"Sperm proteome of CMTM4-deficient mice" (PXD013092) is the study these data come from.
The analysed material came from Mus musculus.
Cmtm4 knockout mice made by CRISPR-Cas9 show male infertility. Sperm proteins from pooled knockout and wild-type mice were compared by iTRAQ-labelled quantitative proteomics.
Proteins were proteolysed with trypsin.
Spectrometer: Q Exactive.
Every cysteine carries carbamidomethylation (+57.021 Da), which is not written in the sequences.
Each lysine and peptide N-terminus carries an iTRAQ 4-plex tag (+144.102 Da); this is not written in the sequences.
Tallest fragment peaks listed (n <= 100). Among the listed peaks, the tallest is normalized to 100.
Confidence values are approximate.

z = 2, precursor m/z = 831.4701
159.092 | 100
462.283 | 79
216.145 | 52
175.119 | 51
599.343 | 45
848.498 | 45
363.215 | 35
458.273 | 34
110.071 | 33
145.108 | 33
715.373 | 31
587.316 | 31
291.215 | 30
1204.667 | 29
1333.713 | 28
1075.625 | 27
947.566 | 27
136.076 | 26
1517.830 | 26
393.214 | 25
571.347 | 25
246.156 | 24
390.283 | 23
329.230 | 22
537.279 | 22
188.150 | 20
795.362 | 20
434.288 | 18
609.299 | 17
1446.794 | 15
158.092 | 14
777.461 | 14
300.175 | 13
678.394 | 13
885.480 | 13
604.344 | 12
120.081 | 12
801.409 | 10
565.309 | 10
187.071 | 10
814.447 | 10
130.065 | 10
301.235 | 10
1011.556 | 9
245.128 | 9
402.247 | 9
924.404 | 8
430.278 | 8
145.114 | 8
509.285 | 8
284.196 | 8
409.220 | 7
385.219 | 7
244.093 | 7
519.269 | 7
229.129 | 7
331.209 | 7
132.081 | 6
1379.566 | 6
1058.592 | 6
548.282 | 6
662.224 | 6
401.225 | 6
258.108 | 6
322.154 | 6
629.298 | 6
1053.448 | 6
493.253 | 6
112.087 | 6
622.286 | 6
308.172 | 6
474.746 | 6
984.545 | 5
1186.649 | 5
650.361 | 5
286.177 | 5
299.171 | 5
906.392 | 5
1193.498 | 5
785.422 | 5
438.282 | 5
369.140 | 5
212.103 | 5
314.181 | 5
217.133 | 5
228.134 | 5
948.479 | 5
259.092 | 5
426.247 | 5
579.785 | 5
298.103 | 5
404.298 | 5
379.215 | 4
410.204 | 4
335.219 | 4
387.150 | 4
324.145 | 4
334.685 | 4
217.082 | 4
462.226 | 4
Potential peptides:
1. AIEEQVAVIYAGVR (99%)
Chemical formula: C72[13C]3H124N19[15N]O22; Calculated monoisotopic mass: 1660.9270 Da; Mass error: -0.8 ppm; Intensity explained: 44%; Backbone bonds with an ion: 12 of 13; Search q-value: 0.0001; Protein: ATP synthase F(1) complex subunit alpha, mitochondrial (Atp5f1a, Q03265); Position in protein: 480-493; Measured neutral mass: 1660.926 Da
Fragment ions:
immonium R-NH3: 112.087
immonium Y: 136.076
intact tag: 145.108
y1-NH3: 158.092
y1: 175.119
a1: 188.150
b1: 216.145
internal AGV: 228.134
internal AVI: 284.196
internal QVA: 299.171
a2: 301.235
y3-NH3: 314.181
b2: 329.230
y3: 331.209
internal EEQ-H2O: 369.140
y4-NH3: 385.219
internal EEQ: 387.150
y4: 402.247
a3: 430.278
b3: 458.273
y5-NH3: 548.282
y5: 565.309
b4: 587.316
y6: 678.394
b5: 715.373
y7: 777.461
b6: 814.447
y8: 848.498
b7: 885.480
y9: 947.566
b8: 984.545
y10-NH3: 1058.592
y10: 1075.625
y11-H2O: 1186.649
y11: 1204.667
y12: 1333.713
y13: 1446.794